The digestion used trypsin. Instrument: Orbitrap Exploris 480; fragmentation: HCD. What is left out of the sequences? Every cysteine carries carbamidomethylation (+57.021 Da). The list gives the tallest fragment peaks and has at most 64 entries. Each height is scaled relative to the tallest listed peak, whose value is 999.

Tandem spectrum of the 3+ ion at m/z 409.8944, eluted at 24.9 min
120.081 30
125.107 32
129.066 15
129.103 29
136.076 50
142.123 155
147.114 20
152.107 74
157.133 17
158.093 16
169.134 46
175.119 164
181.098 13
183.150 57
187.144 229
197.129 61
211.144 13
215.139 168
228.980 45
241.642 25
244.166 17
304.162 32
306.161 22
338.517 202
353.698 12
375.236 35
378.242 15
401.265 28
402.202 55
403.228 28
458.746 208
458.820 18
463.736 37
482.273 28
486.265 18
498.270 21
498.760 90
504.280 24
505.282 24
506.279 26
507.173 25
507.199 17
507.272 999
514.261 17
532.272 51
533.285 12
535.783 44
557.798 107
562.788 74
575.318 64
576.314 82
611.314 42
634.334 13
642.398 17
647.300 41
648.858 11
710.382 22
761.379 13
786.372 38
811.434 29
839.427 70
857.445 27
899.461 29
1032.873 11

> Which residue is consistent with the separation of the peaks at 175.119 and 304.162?
The interval measures 129.043 and matches glutamate (E), residue mass 129.043.

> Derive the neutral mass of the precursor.
1226.661 Da, from (m/z − 1.00728) × 3.

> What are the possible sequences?
LTPIRDEVER, probability 99%

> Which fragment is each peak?
y1-17 158.093
y1 175.119
internal-PI-28 183.150
a2 187.144
b2-18 197.129
internal-PI 211.144
b2 215.139
y2 304.162
y8^3+ 338.517
y6^2+ 402.202
y3 403.228
y7^2+ 458.746
internal-PIRD 482.273
y8-18^2+ 498.270
y8-17^2+ 498.760
y8^2+ 507.272
y4-18 514.261
y4 532.272
y9^2+ 557.798
internal-PIRDE 611.314
y5 647.300
internal-PIRDEV 710.382
y6-17 786.372
y7-17 899.461